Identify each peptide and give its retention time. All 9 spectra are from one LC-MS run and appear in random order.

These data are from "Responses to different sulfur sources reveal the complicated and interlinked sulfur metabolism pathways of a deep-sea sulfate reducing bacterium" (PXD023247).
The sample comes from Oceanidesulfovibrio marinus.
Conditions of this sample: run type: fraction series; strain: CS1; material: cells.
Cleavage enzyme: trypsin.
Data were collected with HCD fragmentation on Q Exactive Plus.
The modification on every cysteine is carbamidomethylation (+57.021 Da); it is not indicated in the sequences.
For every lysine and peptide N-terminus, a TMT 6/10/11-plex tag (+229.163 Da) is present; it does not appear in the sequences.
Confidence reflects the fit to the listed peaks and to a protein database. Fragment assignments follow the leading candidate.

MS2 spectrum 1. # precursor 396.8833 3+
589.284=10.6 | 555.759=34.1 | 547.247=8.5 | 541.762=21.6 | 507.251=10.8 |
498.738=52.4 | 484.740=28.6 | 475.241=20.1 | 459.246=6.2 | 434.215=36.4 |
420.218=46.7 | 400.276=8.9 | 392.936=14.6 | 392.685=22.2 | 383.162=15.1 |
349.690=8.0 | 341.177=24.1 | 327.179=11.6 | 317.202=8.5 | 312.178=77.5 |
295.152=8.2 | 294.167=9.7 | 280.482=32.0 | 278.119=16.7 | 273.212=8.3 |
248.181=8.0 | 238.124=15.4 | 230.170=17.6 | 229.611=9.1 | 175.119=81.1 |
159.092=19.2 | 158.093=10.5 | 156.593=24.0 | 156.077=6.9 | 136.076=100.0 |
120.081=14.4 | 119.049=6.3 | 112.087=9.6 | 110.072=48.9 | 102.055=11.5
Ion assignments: 175.119 -> y1 +R, 312.178 -> y2 +H, 156.593 -> y2^2, 459.246 -> y3 +F, 400.276 -> b2 +LG, 158.093 -> y1-NH3, 294.167 -> y2-H2O, 295.152 -> y2-NH3, 110.072 -> immonium H, 112.087 -> immonium R-NH3, 120.081 -> immonium F, 230.170 -> cleaved tag
Call: LGTNDFHR
Est. probability: 99%
Alternative assignments: none
Elution time: 17.2 minutes

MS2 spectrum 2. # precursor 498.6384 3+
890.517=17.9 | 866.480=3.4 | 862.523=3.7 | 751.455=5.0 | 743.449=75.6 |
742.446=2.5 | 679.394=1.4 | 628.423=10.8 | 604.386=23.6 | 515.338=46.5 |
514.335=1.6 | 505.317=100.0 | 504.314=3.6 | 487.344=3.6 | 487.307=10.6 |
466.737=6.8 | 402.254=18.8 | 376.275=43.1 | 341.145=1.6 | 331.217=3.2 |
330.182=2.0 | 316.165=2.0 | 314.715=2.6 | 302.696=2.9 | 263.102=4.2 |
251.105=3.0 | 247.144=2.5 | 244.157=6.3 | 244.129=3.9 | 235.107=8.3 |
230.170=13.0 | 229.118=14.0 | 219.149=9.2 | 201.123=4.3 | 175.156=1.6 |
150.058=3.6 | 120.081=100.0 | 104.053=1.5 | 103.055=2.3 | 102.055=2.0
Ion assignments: 376.275 -> y1 +K, 505.317 -> y2 +E, 604.386 -> y3 +V, 302.696 -> y3^2, 751.455 -> y4 +F, 866.480 -> y5 +D, 331.217 -> b1 +T, 402.254 -> b2 +A, 515.338 -> b3 +I, 628.423 -> b4 +I, 743.449 -> b5 +D, 890.517 -> b6 +F, 487.307 -> y2-H2O, 244.157 -> y2-H2O^2, 487.344 -> a3, 862.523 -> a6, 201.123 -> ID-CO internal, 219.149 -> FV-CO internal, 229.118 -> ID internal, 235.107 -> DF-CO internal, 247.144 -> FV internal, 263.102 -> DF internal, 102.055 -> immonium E, 120.081 -> immonium F, 230.170 -> cleaved tag
Call: TAIIDFVEK
Est. probability: 99%
Alternative assignments: none
Elution time: 48.0 minutes

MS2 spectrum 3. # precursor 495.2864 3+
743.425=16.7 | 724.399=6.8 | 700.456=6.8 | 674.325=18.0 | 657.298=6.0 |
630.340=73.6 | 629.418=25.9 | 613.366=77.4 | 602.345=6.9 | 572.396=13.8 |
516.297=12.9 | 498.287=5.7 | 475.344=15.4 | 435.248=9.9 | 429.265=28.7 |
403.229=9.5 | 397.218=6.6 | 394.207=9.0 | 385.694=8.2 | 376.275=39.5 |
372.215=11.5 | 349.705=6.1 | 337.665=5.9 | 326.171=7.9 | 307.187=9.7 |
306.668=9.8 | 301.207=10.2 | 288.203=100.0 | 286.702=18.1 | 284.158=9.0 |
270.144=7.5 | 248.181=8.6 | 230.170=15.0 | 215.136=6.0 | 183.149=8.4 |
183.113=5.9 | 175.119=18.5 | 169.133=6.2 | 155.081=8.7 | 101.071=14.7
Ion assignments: 175.119 -> y1 +R, 288.203 -> y2 +I, 403.229 -> y3 +D, 613.366 -> y5 +PI, 307.187 -> y5^2, 301.207 -> b1 +A, 429.265 -> b2 +Q, 516.297 -> b3 +S, 630.340 -> b4 +N, 743.425 -> b5 +L, 724.399 -> y6-NH3, 498.287 -> b3-H2O, 602.345 -> a4, 326.171 -> PID internal, 101.071 -> immonium Q, 230.170 -> cleaved tag
Call: AQSNLQPIDIR
Est. probability: 99%
Alternative assignments: none
Elution time: 29.2 minutes

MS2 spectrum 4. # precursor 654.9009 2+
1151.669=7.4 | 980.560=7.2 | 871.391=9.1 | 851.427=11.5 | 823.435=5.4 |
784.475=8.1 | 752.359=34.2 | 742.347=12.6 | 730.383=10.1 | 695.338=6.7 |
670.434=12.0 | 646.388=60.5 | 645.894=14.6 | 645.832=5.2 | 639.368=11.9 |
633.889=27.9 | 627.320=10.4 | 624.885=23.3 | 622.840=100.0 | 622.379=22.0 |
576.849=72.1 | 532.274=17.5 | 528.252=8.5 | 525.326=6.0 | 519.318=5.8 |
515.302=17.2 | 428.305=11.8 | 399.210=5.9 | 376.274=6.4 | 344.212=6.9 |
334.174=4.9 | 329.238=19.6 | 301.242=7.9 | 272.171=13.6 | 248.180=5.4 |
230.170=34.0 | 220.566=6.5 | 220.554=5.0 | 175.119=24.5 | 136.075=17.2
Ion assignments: 175.119 -> y1 +R, 272.171 -> y2 +P, 525.326 -> y4 +PR, 639.368 -> y5 +N, 980.560 -> y8 +VIE, 329.238 -> b1 +V, 428.305 -> b2 +V, 670.434 -> b4 +IE, 784.475 -> b5 +N, 519.318 -> b7^2 +PR, 301.242 -> a1, 645.894 -> precursor-H2O^2, 646.388 -> precursor-NH3^2, 230.170 -> cleaved tag
Call: VVIENPRPR
Est. probability: 99%
Alternative assignments: none
Elution time: 18.8 minutes

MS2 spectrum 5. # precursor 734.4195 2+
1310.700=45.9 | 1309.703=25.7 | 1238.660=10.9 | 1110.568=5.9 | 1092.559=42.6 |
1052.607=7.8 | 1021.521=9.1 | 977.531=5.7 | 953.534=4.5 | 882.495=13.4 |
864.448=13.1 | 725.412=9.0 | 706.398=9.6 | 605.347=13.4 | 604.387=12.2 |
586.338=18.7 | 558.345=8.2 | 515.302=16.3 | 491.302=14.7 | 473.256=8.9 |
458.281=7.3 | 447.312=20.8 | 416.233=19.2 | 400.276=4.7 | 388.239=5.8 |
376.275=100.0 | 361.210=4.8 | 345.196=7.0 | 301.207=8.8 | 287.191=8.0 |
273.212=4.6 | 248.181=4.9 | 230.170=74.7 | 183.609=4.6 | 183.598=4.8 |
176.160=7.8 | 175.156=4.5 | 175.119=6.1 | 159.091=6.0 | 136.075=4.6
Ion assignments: 376.275 -> y1 +K, 491.302 -> y2 +D, 604.387 -> y3 +L, 882.495 -> y5 +FM, 1052.607 -> y7 +GL, 287.191 -> b1 +G, 416.233 -> b2 +E, 473.256 -> b3 +G, 586.338 -> b4 +L, 864.448 -> b6 +FM, 977.531 -> b7 +L, 1092.559 -> b8 +D, 388.239 -> a2, 558.345 -> a4, 725.412 -> precursor-H2O^2, 230.170 -> cleaved tag
Call: GEGLFMLDK
Est. probability: 90%
Alternative assignments: AVDMFLDAK 5%
Elution time: 46.5 minutes

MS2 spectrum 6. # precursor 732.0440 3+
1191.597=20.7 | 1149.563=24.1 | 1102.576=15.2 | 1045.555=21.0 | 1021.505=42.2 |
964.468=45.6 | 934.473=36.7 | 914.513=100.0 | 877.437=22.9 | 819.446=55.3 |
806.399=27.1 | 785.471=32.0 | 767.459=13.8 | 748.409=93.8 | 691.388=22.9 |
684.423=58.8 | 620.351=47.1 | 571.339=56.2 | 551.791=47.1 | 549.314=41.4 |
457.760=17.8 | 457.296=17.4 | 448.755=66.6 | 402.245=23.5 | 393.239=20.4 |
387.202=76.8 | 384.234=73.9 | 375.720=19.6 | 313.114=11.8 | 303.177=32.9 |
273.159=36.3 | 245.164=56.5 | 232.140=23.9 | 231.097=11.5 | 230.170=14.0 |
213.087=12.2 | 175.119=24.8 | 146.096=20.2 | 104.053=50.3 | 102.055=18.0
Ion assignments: 175.119 -> y1 +R, 232.140 -> y2 +G, 303.177 -> y3 +A, 402.245 -> y4 +V, 549.314 -> y5 +F, 620.351 -> y6 +A, 691.388 -> y7 +A, 748.409 -> y8 +G, 819.446 -> y9 +A, 934.473 -> y10 +D, 1021.505 -> y11 +S, 1149.563 -> y13 +GA, 457.296 -> b2 +NI, 571.339 -> b3 +N, 684.423 -> b4 +I, 785.471 -> b5 +T, 914.513 -> b6 +E, 1045.555 -> b7 +M, 1102.576 -> b8 +G, 384.234 -> y4-H2O, 767.459 -> b5-H2O, 213.087 -> TE-H2O internal, 231.097 -> TE internal, 102.055 -> immonium E, 104.053 -> immonium M, 230.170 -> cleaved tag
Call: NINITEMGASDAGAAFVAGR
Est. probability: 99%
Alternative assignments: none
Elution time: 43.6 minutes

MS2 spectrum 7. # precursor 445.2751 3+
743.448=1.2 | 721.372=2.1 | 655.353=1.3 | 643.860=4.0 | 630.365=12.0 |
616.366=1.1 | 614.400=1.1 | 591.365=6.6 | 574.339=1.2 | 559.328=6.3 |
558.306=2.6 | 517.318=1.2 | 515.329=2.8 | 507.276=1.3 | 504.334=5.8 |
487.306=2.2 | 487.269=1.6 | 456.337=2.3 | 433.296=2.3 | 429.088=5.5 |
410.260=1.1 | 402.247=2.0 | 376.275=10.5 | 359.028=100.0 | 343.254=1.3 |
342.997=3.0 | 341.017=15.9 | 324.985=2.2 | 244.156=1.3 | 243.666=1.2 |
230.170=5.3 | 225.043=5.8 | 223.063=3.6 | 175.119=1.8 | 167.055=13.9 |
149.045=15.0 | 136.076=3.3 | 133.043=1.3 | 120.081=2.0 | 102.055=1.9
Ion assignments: 376.275 -> y1 +K, 504.334 -> y2 +Q, 591.365 -> y3 +S, 559.328 -> b3 +SEL, 630.365 -> b4 +A, 743.448 -> b5 +L, 487.306 -> y2-NH3, 244.156 -> y2-NH3^2, 574.339 -> y3-NH3, 102.055 -> immonium E, 230.170 -> cleaved tag
Call: SELALSQK
Est. probability: 99%
Alternative assignments: none
Elution time: 26.6 minutes

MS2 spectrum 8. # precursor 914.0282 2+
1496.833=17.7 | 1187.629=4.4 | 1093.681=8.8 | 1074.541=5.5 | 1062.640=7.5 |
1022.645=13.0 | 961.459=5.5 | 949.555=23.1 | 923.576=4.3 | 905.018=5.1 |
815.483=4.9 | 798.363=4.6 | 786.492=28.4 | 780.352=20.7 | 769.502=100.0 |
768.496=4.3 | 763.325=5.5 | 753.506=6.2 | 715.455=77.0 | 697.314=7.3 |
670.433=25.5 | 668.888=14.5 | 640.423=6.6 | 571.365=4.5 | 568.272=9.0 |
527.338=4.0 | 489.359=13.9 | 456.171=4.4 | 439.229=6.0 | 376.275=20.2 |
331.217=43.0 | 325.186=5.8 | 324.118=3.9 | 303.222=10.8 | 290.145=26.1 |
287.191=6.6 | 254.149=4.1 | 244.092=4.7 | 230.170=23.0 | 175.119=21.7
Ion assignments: 175.119 -> y1 +R, 290.145 -> y2 +D, 961.459 -> y9, 1074.541 -> y10 +L, 1187.629 -> y11 +I, 1496.833 -> y14 +PVL, 331.217 -> b1 +T, 527.338 -> b3 +PV, 640.423 -> b4 +L, 753.506 -> b5 +I, 303.222 -> a1, 905.018 -> precursor-H2O^2, 230.170 -> cleaved tag
Call: TPVLILSALGEVDDR
Est. probability: 99%
Alternative assignments: none
Elution time: 57.1 minutes

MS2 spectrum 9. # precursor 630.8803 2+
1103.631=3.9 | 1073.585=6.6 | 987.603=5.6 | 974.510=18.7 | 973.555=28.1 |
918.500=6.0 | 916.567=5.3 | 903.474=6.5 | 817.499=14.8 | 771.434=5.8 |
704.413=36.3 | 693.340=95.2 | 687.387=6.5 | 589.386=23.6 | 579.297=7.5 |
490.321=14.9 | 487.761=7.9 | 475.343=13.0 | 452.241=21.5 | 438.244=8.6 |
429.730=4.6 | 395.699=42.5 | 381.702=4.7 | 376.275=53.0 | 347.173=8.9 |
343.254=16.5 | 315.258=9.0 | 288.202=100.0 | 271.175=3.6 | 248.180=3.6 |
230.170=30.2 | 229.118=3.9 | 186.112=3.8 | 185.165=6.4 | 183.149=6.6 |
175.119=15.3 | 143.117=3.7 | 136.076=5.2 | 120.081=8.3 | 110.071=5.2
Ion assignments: 175.119 -> y1 +R, 288.202 -> y2 +I, 771.434 -> y7, 918.500 -> y8 +F, 343.254 -> b1 +I, 490.321 -> b2 +F, 973.555 -> b7, 271.175 -> y2-NH3, 315.258 -> a1, 120.081 -> immonium F, 230.170 -> cleaved tag
Call: IFPSLADIR
Est. probability: 98%
Alternative assignments: none
Probable second peptide in the scan: YGENPLAVIDNVK [z=3] - 376.275 -> y1, 475.343 -> y2, 579.297 -> b3, 589.386 -> y3, 693.340 -> b4, 704.413 -> y4, 817.499 -> y5, 903.474 -> b6, 916.567 -> y6, 974.510 -> b7, 987.603 -> y7, 1073.585 -> b8
Elution time: 50.0 minutes